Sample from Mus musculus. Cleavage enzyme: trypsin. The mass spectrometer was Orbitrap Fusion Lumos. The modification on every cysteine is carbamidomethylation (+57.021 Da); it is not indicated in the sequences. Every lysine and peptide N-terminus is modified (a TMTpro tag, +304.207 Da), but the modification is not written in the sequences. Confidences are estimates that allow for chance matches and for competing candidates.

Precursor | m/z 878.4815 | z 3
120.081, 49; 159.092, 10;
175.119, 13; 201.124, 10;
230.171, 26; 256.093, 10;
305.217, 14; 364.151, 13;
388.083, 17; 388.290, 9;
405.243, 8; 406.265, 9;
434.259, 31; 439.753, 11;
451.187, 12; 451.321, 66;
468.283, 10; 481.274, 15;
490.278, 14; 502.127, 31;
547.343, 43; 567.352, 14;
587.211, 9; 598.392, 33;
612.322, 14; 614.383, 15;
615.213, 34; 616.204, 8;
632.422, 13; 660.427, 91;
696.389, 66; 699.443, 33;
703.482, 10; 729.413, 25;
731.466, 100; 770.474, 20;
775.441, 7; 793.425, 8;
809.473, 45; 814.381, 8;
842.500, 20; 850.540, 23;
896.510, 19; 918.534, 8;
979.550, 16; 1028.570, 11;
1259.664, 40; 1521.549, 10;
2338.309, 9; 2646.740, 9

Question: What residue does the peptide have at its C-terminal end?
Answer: Lysine (K)

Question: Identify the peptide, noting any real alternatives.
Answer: YVELSTFDIASDAFATFK
Confidence: 0.90

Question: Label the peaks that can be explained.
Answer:
451.321,y1
598.392,y2
699.443,y3
770.474,y4
468.283,b1
567.352,b2
696.389,b3
809.473,b4
896.510,b5
1259.664,b8
979.550,b6-H2O
364.151,int TFD
451.187,int STFD
120.081,imm. F
305.217,intact tag

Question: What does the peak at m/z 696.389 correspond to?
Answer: At m/z 696.389: b3, corresponding to the first 3 residues (YVE), charge 1+.